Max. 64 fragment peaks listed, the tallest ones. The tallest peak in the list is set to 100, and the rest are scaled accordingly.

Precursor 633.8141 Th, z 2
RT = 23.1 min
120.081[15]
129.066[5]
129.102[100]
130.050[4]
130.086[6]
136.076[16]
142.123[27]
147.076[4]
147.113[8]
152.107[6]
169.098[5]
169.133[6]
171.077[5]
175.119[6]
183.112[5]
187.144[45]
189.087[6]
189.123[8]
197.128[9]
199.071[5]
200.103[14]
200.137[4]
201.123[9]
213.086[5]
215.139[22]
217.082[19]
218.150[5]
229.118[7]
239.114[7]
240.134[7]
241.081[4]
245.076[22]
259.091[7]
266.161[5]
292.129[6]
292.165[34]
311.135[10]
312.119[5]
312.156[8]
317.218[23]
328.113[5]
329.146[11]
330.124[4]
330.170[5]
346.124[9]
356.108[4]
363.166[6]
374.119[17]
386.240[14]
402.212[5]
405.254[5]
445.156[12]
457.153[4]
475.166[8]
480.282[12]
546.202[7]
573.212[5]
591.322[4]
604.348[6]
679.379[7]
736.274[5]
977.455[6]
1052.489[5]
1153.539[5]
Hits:
1. ITDEEAQYKLG | 99%
Formula: C55H87N13O21 | Calculated mass: 1265.6139 Da | Error: -0.2 ppm | Intensity explained: 36% | Cleavages seen: 7 of 10 | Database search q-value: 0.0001 | Protein match: 40S ribosomal protein S4 (AA0117_g1946, A0A177E256) | Neutral mass: 1265.614 Da
Peak identities:
120.081[15] <unassigned>
129.066[5] <unassigned>
129.102[100] <unassigned>
130.050[4] <unassigned>
130.086[6] <unassigned>
136.076[16] <immonium Y>
142.123[27] <unassigned>
147.076[4] <unassigned>
147.113[8] <unassigned>
152.107[6] <unassigned>
169.098[5] <unassigned>
169.133[6] <unassigned>
171.077[5] <unassigned>
175.119[6] <unassigned>
183.112[5] <unassigned>
187.144[45] <a2>
189.087[6] <unassigned>
189.123[8] <y2>
197.128[9] <b2-18>
199.071[5] <unassigned>
200.103[14] <unassigned>
200.137[4] <unassigned>
201.123[9] <unassigned>
213.086[5] <unassigned>
215.139[22] <b2>
217.082[19] <unassigned>
218.150[5] <unassigned>
229.118[7] <unassigned>
239.114[7] <unassigned>
240.134[7] <unassigned>
241.081[4] <unassigned>
245.076[22] <unassigned>
259.091[7] <unassigned>
266.161[5] <unassigned>
292.129[6] <unassigned>
292.165[34] <unassigned>
311.135[10] <int. EAQ-18>
312.119[5] <unassigned>
312.156[8] <b3-18>
317.218[23] <y3>
328.113[5] <int. TDE-18>
329.146[11] <int. EAQ>
330.124[4] <unassigned>
330.170[5] <b3>
346.124[9] <int. TDE>
356.108[4] <int. DEE-18>
363.166[6] <int. AQY>
374.119[17] <int. DEE>
386.240[14] <unassigned>
402.212[5] <unassigned>
405.254[5] <unassigned>
445.156[12] <int. DEEA>
457.153[4] <unassigned>
475.166[8] <int. TDEE>
480.282[12] <y4>
546.202[7] <unassigned>
573.212[5] <unassigned>
591.322[4] <unassigned>
604.348[6] <unassigned>
679.379[7] <y6>
736.274[5] <unassigned>
977.455[6] <unassigned>
1052.489[5] <y9>
1153.539[5] <y10>

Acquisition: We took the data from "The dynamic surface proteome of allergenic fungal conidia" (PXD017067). Sample conditions: organism: Alternaria alternata; material: resting conidia. Peptides were produced with trypsin as the protease. Acquired on Q Exactive.